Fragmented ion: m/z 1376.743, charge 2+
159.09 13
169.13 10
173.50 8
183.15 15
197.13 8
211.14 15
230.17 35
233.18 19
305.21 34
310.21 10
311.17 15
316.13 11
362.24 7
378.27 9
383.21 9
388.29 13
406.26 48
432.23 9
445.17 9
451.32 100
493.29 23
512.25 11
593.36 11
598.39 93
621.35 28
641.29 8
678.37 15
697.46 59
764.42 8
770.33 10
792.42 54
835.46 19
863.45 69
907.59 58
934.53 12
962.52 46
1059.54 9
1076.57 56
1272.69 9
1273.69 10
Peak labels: 451.32 (y1 +K(+304.21)), 598.39 (y2 +F), 697.46 (y3 +V), 907.59 (y5 +PI), 406.26 (b1 +(+304.21)-T), 493.29 (b2 +S), 621.35 (b3 +Q), 678.37 (b4 +G), 792.42 (b5 +N), 863.45 (b6 +A), 962.52 (b7 +V), 1076.57 (b8 +N), 1272.69 (b10 +PV), 1059.54 (b8-NH3), 378.27 (a1), 593.36 (a3), 764.42 (a5), 835.46 (a6), 934.53 (a7), 169.13 (int. PV-CO), 183.15 (int. PI-CO), 197.13 (int. PV), 211.14 (int. PI), 310.21 (int. PIV), 311.17 (int. VNP), 316.13 (int. WE), 383.21 (int. PVW), 445.17 (int. WEE), 512.25 (int. PVWE), 641.29 (int. PVWEE), 770.33 (int. PVWEEE), 159.09 (imm(W)), 305.21 (intact tag), 1273.69 (b10+i)
Best match: (+304.21)-TSQGNAVNPVWEEEPIVFK(+304.21) [very high]
Backbone bonds with an ion: 13 of 18 | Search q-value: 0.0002 | Organism: Rattus norvegicus | Measured neutral mass: 2751.471 Da | Residues the ladder does not order: P9-V10, W11-E14, P15-I16

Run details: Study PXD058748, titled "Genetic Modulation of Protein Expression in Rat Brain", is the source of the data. The sample under study is from Rattus norvegicus. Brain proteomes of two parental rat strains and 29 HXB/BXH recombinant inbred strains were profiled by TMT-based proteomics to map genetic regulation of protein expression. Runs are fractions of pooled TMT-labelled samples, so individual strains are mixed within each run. Sample conditions: material: whole brain. Digestion protease: trypsin. The instrument in this experiment was Orbitrap Fusion; ions were fragmented by HCD.